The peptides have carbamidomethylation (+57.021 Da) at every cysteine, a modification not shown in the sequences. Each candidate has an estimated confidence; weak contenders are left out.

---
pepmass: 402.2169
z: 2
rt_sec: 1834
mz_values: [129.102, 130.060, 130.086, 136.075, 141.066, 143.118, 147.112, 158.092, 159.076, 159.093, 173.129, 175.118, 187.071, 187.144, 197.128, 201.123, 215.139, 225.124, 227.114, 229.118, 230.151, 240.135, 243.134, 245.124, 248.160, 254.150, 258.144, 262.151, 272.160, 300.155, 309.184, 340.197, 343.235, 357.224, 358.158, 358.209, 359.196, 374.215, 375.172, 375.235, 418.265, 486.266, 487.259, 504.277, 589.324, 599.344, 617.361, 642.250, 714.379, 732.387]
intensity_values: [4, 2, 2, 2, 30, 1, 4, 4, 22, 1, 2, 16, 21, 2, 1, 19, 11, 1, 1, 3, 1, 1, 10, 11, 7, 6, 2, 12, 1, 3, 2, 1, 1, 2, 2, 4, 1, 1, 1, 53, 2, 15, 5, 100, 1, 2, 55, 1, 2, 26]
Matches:
- ADIEISR | 0.50
- ADIELSR | 0.50
Measured neutral mass: 802.419 Da
Annotation under the best match: [(158.092, "y1-17"), (159.076, "a2"), (173.129, "internal IS-28"), (175.118, "y1"), (187.071, "b2"), (201.123, "internal IS"), (215.139, "internal IE-28"), (225.124, "internal IE-18"), (229.118, "internal DI"), (243.134, "internal IE"), (245.124, "y2-17"), (262.151, "y2"), (272.160, "a3"), (300.155, "b3"), (309.184, "y5(2+)"), (357.224, "y3-18"), (358.158, "internal DIE"), (358.209, "y3-17"), (375.235, "y3"), (486.266, "y4-18"), (504.277, "y4"), (617.361, "y5"), (714.379, "y6-18"), (732.387, "y6")]

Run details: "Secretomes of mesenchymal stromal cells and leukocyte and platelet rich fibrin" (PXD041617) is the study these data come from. Sample: Homo sapiens. Recorded for this sample: material: L-PRF conditioned medium; extract: conditioned medium, 3 kDa ultrafiltration. Peptides were produced with trypsin as the protease. For these measurements the instrument was LTQ Orbitrap Elite and fragmentation was done by HCD.